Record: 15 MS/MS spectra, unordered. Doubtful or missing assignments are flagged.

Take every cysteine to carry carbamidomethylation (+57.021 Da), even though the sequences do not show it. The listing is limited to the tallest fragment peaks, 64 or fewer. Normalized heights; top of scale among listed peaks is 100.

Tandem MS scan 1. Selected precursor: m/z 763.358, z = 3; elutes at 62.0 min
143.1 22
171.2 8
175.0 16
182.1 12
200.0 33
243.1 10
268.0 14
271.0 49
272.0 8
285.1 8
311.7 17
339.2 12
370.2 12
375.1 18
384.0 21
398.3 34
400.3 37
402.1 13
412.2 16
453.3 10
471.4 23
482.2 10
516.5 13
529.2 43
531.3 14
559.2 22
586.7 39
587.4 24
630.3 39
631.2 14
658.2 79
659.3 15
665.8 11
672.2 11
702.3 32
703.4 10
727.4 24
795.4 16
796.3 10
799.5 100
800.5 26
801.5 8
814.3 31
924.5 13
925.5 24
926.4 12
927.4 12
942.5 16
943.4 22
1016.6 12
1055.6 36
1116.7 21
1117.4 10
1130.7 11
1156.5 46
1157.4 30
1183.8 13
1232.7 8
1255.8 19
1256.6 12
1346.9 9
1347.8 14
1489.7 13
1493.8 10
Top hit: [Delta:H(2)C(2)]-NRDFVHFDDTSEPPTETVR (55%)
Explained peaks: 799.5 = y7, 658.2 = b5, 529.2 = b8^2+, 586.7 = b9^2+, 630.3 = a5, 400.3 = y7^2+, 398.3 = b6^2+, 702.3 = y6, 800.5 = y7 isotope, 925.5 = b7-17, 559.2 = b4, 1116.7 = y10, 375.1 = y3, 412.2 = b3, 942.5 = b7, 795.4 = b6, 175.0 = y1, 659.3 = b5 isotope, 531.3 = a4, 924.5 = b7-18, 1489.7 = b12, 926.4 = b7-17 isotope, 796.3 = b6 isotope, 1493.8 = y13, 703.4 = y6 isotope

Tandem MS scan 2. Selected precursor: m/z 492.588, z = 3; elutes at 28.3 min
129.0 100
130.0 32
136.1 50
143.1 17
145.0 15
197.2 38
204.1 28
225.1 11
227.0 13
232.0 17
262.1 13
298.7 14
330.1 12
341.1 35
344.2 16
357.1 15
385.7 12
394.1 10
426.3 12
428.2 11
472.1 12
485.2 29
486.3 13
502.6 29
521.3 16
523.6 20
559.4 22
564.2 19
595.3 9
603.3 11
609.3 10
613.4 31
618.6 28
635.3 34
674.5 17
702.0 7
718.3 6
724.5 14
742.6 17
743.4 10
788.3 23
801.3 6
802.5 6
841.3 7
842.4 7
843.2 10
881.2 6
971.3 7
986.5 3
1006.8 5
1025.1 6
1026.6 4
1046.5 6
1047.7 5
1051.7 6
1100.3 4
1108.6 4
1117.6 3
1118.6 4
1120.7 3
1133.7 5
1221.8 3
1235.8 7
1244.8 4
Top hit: KIN[Deamidated]DYVEKGSHGK (98%)
Explained peaks: 129.0 = y1-18, 136.1 = immonium Y, 341.1 = y3, 635.3 = b5, 613.4 = y6, 502.6 = y9^2+, 485.2 = y5, 204.1 = y2, 559.4 = b10-18^2+, 674.5 = y12^2+, 357.1 = b3, 472.1 = b4, 428.2 = y4, 225.1 = b2-17, 595.3 = y6-18, 841.3 = y8, 1117.6 = b10-18, 986.5 = y9-18

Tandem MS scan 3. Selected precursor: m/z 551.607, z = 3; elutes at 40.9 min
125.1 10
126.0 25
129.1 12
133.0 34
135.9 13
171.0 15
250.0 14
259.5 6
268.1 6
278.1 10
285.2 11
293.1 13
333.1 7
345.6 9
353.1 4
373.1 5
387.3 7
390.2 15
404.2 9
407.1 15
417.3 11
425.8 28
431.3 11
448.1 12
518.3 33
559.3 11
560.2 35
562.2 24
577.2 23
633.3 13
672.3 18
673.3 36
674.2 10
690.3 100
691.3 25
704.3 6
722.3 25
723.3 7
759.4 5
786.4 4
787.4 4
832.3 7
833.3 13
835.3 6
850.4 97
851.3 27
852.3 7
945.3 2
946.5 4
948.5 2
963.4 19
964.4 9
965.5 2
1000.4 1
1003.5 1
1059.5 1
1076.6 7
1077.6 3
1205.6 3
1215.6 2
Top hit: [Acetyl]-KNYELLCGDNTRK (90%)
Explained peaks: 690.3 = y6 or b5, 850.4 = y7, 673.3 = b5-17 or y6-17, 560.2 = b4-17, 518.3 = y4, 425.8 = y7^2+, 851.3 = y7 isotope, 577.2 = b4, 963.4 = y8 or b7, 672.3 = b5-18 or y6-18, 171.0 = b1, 135.9 = immonium Y, 833.3 = y7-17, 633.3 = y5, 448.1 = b3, 129.1 = y1-18, 285.2 = b2 or y2-18, 559.3 = b9-18^2+ or b4-18, 431.3 = b3-17, 404.2 = y3, 345.6 = y6^2+ or b5^2+, 1076.6 = y9, 832.3 = y7-18, 268.1 = b2-17, 786.4 = b6-17, 1077.6 = y9 isotope, 1205.6 = y10

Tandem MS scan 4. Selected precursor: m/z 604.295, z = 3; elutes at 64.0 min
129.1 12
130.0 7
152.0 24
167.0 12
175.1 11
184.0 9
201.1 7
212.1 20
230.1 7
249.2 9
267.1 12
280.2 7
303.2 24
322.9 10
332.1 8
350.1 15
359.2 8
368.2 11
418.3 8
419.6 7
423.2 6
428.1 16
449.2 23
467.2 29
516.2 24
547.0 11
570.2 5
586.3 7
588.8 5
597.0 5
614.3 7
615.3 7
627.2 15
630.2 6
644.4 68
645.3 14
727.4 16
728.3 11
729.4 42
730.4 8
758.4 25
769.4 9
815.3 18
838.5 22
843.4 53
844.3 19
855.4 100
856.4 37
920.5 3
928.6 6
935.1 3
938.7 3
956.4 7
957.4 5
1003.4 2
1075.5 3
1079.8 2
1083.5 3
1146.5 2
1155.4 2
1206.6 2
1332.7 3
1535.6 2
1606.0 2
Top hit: [Acetyl]-HSTVFDNLPNPEDRK (85%)
Explained peaks: 855.4 = y7, 644.4 = y5, 843.4 = b7, 729.4 = b6, 856.4 = y7 isotope, 467.2 = b4, 758.4 = y6, 303.2 = y2, 152.0 = y2^2+ or a1, 449.2 = b4-18 or y11^3+, 844.3 = b7 isotope, 815.3 = a7, 428.1 = y7^2+, 627.2 = y5-17, 350.1 = b3-18, 645.3 = y5 isotope, 267.1 = b2, 129.1 = y1-18, 368.2 = b3, 322.9 = y5^2+, 249.2 = b2-18, 730.4 = b6 isotope, 418.3 = y3, 614.3 = b5, 586.3 = a5, 956.4 = b8, 957.4 = b8 isotope

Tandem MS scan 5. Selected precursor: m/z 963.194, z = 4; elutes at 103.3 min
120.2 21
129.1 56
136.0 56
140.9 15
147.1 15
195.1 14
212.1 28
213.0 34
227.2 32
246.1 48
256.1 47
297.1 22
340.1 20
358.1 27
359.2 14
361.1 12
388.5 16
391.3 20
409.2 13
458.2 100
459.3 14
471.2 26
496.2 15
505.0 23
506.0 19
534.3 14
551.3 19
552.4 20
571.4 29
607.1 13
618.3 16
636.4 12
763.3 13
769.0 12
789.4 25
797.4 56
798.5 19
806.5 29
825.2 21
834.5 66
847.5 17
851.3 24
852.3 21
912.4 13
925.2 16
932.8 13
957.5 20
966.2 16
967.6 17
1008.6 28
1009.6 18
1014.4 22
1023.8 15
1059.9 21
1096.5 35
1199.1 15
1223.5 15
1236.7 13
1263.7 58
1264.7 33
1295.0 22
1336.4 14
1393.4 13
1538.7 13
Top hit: FKDCCQEKTPMEIFVCAYFMPASPNPELPDVK via the M+1 peak (85%)
Explained peaks: 458.2 = y4, 834.5 = b13^2+, 1263.7 = y12, 797.4 = y7, 136.0 = immonium Y, 129.1 = y1-18, 246.1 = y2, 1096.5 = b8, 1264.7 = y12 isotope, 571.4 = y5, 1008.6 = y9, 505.0 = y9^2+, 120.2 = immonium F, 957.5 = b15^2+, 391.3 = b3, 551.3 = b4, 798.5 = y7 isotope, 1009.6 = y9 isotope, 147.1 = y1, 459.3 = y4 isotope, 534.3 = b4-17

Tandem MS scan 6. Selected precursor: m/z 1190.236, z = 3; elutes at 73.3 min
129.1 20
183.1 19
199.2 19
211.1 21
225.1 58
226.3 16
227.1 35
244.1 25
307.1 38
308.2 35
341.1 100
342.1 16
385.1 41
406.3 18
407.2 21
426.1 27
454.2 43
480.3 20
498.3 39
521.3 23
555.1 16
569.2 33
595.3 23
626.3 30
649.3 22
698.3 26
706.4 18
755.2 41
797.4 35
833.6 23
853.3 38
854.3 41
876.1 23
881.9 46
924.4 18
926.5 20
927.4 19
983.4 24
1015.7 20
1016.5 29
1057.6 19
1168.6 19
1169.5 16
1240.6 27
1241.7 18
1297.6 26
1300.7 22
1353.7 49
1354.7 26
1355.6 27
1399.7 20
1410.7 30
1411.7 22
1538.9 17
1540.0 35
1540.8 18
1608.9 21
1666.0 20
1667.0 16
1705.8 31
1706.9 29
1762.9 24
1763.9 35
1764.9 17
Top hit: none found

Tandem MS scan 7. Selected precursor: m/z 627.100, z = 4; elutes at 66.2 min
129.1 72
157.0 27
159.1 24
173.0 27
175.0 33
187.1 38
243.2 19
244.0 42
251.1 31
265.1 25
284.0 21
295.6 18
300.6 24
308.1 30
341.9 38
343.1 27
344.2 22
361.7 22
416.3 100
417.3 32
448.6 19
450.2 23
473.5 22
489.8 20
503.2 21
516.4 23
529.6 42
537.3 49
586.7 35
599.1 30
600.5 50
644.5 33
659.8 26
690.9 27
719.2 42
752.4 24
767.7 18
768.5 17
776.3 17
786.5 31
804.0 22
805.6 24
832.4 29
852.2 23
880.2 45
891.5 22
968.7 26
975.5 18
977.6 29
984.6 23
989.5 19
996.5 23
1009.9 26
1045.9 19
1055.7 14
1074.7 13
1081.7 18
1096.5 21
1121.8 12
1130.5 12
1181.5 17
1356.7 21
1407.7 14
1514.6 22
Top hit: ISLTHSLTRVPINDGN[Deamidated]GEAILKR (85%); else ISLTHSLTRVPIN[Deamidated]DGNGEAILKR (15%)
These differ only in where the modification sits.
Explained peaks (best match): 416.3 = y3, 600.5 = y5, 537.3 = y10^2+, 880.2 = b17-18^2+, 529.6 = y4, 175.0 = y1, 417.3 = y3 isotope, 786.5 = y7, 977.6 = y18^2+, 173.0 = a2, 659.8 = b12^2+ or b19^3+, 968.7 = y18-18^2+, 752.4 = b7, 1096.5 = y20^2+, 1045.9 = b20^2+ or y19^2+, 989.5 = b19^2+

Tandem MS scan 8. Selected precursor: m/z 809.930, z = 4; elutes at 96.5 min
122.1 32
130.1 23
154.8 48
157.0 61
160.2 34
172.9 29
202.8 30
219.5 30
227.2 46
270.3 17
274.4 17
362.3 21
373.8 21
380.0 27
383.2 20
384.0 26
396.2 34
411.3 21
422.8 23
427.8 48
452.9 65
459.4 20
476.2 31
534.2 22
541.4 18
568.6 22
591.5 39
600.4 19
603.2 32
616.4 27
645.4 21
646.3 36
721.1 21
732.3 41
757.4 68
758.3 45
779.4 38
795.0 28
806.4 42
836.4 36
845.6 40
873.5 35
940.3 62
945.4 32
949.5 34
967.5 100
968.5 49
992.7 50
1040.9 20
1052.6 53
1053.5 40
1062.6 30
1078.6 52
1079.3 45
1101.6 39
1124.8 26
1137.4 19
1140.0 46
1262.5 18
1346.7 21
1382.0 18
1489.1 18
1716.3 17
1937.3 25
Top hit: ERGGVEEPLLPGVGLTHNQLFFLSYAHVR via the M+1 peak (90%)
Explained peaks: 967.5 = b9, 757.4 = b7, 157.0 = y1-18, 1078.6 = y19^2+, 992.7 = y8 or b19^2+, 968.5 = b9 isotope, 427.8 = b8^2+, 732.3 = y6, 845.6 = y7, 836.4 = b8-18, 949.5 = b9-18, 1062.6 = b10-18, 795.0 = y21^3+, 616.4 = y15^3+, 645.4 = y5, 411.3 = y3, 383.2 = b4-17, 600.4 = a6, 274.4 = y2

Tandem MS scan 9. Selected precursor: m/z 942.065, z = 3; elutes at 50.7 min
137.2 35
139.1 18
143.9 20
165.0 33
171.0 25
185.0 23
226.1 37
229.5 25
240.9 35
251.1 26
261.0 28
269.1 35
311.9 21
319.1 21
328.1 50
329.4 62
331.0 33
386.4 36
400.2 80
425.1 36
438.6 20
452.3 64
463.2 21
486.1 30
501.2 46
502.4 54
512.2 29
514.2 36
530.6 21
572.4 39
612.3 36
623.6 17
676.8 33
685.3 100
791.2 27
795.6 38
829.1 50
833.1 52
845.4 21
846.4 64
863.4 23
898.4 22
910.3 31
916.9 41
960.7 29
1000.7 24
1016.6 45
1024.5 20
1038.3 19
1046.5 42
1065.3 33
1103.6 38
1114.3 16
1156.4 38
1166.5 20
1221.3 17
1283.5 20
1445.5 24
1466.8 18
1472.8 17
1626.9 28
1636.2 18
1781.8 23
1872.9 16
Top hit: CPAGQNYCSSNNGGCTHLCLATPAGR via the M+1 peak (90%)
Explained peaks: 685.3 = y7, 400.2 = y4, 501.2 = y5, 572.4 = y6, 514.2 = b5, 791.2 = b7, 251.1 = y5^2+, 845.4 = y8, 1283.5 = y24^2+, 1038.3 = b9, 1872.9 = y18

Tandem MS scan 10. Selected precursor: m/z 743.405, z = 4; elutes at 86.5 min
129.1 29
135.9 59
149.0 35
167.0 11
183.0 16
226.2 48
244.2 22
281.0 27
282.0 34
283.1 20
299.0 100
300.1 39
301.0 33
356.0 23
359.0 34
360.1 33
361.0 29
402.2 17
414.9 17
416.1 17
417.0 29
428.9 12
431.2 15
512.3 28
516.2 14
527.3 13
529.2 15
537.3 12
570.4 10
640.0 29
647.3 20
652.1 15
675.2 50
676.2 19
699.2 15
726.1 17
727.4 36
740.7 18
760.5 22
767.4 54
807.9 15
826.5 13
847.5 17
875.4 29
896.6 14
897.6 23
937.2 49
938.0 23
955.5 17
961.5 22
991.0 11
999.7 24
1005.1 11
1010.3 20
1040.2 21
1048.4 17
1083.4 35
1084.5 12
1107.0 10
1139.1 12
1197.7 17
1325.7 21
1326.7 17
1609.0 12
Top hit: NRIQYISPGAFNGLIELKEVSLHTNR via the M+1 peak (95%)
Explained peaks: 135.9 = immonium Y, 767.4 = y13-18^2+, 675.2 = b5, 727.4 = y6, 1083.4 = y9, 875.4 = b7, 640.0 = y5, 512.3 = b4, 999.7 = y18^2+, 356.0 = a3, 1325.7 = y11, 676.2 = b5 isotope, 1326.7 = y11 isotope, 955.5 = y8, 847.5 = a7, 1048.4 = y19^2+, 699.2 = y19^3+, 527.3 = y4, 826.5 = y7, 1084.5 = y9 isotope, 1139.1 = y21-18^2+, 1609.0 = y14

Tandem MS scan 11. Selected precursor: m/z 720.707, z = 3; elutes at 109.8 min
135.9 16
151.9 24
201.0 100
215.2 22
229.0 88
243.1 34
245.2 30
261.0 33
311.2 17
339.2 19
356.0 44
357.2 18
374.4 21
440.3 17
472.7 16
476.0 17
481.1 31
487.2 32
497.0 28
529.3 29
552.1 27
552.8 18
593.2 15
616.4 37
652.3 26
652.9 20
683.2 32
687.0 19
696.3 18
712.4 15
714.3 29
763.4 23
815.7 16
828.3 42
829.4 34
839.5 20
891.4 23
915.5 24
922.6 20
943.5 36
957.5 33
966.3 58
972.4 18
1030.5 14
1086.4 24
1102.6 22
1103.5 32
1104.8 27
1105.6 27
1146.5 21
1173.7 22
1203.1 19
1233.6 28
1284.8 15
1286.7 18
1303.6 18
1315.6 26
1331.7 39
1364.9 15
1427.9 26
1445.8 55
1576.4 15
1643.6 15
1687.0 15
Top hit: VESELRDICNDVLELLNK via the M+1 peak (99%)
Explained peaks: 201.0 = a2, 229.0 = b2, 966.3 = y16^2+, 1445.8 = y12, 828.3 = y7, 1331.7 = b11, 616.4 = y5, 943.5 = y8, 243.1 = y2-18, 261.0 = y2, 487.2 = y4, 529.3 = y9^2+, 714.3 = b6, 552.1 = b9^2+, 763.4 = b13-18^2+, 1102.6 = b9, 922.6 = y15^2+, 696.3 = b6-18, 357.2 = y3-17, 712.4 = y6-17, 1030.5 = y17^2+

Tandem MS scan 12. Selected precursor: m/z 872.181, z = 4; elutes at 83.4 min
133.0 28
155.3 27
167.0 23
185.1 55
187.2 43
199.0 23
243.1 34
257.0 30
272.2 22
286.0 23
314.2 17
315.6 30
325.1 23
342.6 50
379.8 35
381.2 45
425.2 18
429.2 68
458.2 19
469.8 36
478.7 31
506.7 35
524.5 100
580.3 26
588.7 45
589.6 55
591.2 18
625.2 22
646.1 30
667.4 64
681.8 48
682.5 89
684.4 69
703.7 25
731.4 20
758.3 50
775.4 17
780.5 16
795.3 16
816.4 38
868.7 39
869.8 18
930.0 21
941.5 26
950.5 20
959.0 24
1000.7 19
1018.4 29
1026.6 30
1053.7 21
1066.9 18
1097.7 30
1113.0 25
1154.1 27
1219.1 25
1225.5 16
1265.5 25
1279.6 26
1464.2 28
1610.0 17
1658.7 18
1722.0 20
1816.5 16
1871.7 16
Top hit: ERYTAHCEMIALLCKPENELSAAIPSANPAK via the M+1 peak (90%)
Explained peaks: 524.5 = b8^2+, 684.4 = y7, 429.2 = y4, 667.4 = y7-17, 589.6 = b9^2+, 758.3 = b6, 681.8 = b11^2+, 868.7 = y17^2+ or y9, 379.8 = b6^2+, 1026.6 = y11, 646.1 = b10^2+, 1097.7 = y21^2+, 1154.1 = y22^2+, 930.0 = b15-18^2+, 780.5 = y8-17

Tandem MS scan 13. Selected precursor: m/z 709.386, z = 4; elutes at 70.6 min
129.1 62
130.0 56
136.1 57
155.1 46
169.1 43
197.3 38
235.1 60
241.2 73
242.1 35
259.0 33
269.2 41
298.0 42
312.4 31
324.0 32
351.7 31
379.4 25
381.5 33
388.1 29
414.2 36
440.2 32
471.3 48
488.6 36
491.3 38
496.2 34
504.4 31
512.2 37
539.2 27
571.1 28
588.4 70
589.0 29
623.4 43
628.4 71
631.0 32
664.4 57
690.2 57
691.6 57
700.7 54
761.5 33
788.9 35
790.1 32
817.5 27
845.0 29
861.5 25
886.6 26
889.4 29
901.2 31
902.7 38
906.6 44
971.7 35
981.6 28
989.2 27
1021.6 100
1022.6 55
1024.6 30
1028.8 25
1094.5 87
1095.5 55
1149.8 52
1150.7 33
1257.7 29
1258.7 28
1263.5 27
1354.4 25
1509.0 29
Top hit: [Acetyl]-LKRPIELSDYIHPVCLPDKQTAAK (70%)
Explained peaks: 1094.5 = b9, 129.1 = y1-18, 136.1 = immonium Y, 664.4 = y12^2+, 1095.5 = b9 isotope, 1149.8 = y20^2+, 269.2 = b4^2+, 971.7 = y9, 761.5 = y7, 440.2 = b3, 1257.7 = b10, 1258.7 = b10 isotope, 989.2 = b16^2+, 1028.8 = y18^2+ or b17-18^2+

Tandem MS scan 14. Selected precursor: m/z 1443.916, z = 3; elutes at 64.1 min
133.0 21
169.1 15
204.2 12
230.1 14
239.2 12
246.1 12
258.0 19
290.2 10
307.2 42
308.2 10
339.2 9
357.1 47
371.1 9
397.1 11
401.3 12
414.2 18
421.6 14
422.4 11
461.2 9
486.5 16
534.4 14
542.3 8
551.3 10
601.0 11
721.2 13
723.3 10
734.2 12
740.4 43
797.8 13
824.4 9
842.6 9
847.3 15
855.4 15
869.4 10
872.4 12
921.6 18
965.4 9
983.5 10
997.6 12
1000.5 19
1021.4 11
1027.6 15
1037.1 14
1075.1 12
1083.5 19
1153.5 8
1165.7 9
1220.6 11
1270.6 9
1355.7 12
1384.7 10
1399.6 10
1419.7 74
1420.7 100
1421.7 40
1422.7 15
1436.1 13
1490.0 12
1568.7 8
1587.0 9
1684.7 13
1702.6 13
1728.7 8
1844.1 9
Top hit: CPVGFEGIHCQNNVNDCAGQPCLN[Deamidated]GGTCQDLDGDFNCK via the M+1 peak (70%); else CPVGFEGIHCQNNVN[Deamidated]DCAGQPCLNGGTCQDLDGDFNCK via the M+1 peak (5%); else CPVGFEGIHCQNN[Deamidated]VNDCAGQPCLNGGTCQDLDGDFNCK via the M+1 peak (5%)
Explained peaks (best match): 357.1 = b3, 740.4 = y6, 307.2 = y2, 1083.5 = y9, 921.6 = b16^2+, 414.2 = b4, 855.4 = y7, 1037.1 = b18^2+, 230.1 = a2, 1684.7 = y15-17, 997.6 = b9, 723.3 = y6-17, 551.3 = y4-17, 1399.6 = b12 or y25-18^2+, 290.2 = y2-17, 1587.0 = y28^2+, 339.2 = b3-18, 1568.7 = y14-18, 542.3 = y9^2+

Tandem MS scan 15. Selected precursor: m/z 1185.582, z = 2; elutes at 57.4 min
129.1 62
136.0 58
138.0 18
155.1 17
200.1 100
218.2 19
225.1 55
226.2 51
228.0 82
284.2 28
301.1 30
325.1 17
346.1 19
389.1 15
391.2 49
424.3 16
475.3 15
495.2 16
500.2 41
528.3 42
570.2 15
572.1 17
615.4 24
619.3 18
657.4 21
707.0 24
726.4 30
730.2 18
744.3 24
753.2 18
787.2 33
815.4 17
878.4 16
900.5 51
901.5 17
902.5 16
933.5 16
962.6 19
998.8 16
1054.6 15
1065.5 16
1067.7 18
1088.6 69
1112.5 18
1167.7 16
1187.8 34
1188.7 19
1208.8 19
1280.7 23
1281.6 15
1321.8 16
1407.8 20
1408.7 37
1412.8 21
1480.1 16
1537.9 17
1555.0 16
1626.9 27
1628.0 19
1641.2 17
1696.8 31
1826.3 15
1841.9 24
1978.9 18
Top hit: NLYHSEAFSINFRDAEEAKK via the M+1 peak (90%)
Explained peaks: 200.1 = a2, 228.0 = b2, 129.1 = y1-18, 136.0 = immonium Y, 391.2 = b3, 528.3 = b4, 500.2 = a4, 726.4 = b6-18, 615.4 = b5, 1841.9 = y16, 744.3 = b6, 657.4 = y6-18, 1407.8 = y12, 962.6 = b8, 1978.9 = y17, 815.4 = b7, 878.4 = y15^2+, 1555.0 = y13, 475.3 = y4

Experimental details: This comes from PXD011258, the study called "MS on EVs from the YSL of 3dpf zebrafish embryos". This one is from Danio rerio. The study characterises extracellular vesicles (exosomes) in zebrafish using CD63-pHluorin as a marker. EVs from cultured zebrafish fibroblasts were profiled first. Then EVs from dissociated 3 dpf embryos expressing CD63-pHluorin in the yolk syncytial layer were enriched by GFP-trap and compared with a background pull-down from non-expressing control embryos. Proteolysis was carried out with trypsin. The mass spectrometer used was LTQ Orbitrap, with HCD as the fragmentation method. Fragment masses are of low resolution, good to about 0.5 m/z.